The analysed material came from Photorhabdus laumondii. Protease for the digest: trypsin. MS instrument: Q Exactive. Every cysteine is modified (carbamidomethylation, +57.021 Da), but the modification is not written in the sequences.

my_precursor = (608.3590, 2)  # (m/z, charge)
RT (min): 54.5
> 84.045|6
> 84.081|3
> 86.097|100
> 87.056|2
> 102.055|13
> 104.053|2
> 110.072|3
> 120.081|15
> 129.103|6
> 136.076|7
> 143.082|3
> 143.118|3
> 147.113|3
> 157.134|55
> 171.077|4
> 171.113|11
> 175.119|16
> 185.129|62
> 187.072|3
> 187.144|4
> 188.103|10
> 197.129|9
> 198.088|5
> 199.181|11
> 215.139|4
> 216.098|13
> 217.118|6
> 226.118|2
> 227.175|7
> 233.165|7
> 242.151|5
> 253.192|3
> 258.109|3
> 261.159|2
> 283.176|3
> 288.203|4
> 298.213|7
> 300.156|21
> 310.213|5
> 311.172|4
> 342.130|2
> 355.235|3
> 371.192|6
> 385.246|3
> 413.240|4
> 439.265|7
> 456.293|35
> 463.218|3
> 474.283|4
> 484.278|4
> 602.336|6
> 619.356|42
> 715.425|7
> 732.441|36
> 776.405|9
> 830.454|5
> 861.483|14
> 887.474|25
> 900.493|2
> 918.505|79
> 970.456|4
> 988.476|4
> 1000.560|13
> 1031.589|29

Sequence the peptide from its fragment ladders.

Precursor m/z 608.3590, charge 2+, neutral mass 1214.703 Da.

Stepping through the y ions from the C-terminus, beginning from water plus a proton (19.018):
y1 175.119: +156.101 = R
y2 288.203: +113.084 = L/I
y4 456.293: +168.090 = tentatively A + P, order unknown
y5 619.356: +163.063 = Y
y6 732.441: +113.085 = L/I
y7 861.483: +129.042 = E
y8 918.505: +57.022 = G
y9 1031.589: +113.084 = L/I
Step from the last y ion to MH+: 184.12 = tentatively A + L/I, order unknown

b ions: N-terminus first, starting mass one proton (1.007):
b2 185.129: +184.122 = tentatively A + L/I, order unknown
b3 298.213: +113.084 = L/I
b4 355.235: +57.022 = G
b5 484.278: +129.043 = E

Result: (184.122 Da)LGELY(168.090 Da)LR, incomplete where a mass is shown. Each L may be isoleucine.

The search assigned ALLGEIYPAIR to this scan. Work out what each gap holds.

The gap of 184.122 is AL, calculated 184.121.
The gap of 168.090 is PA, calculated 168.090.
Peptide mass: 1214.702 Da (calculated).

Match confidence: 0.99
Labelled peaks: immonium E-H2O = 84.045, immonium L/I = 86.097, immonium E = 102.055, immonium Y = 136.076, int. LG-CO = 143.118, a2 = 157.134, int. LG = 171.113, y1 = 175.119, b2 = 185.129, int. GE = 187.072, int. LL-CO = 199.181, int. LL = 227.175, y2 = 288.203, b3 = 298.213, int. LGE = 300.156, b4 = 355.235, int. LLGE = 413.240, y4-NH3 = 439.265, y4 = 456.293, int. GEIY = 463.218, b5 = 484.278, y5 = 619.356, y6 = 732.441, y7 = 861.483, y8-H2O = 900.493, y8 = 918.505, y9 = 1031.589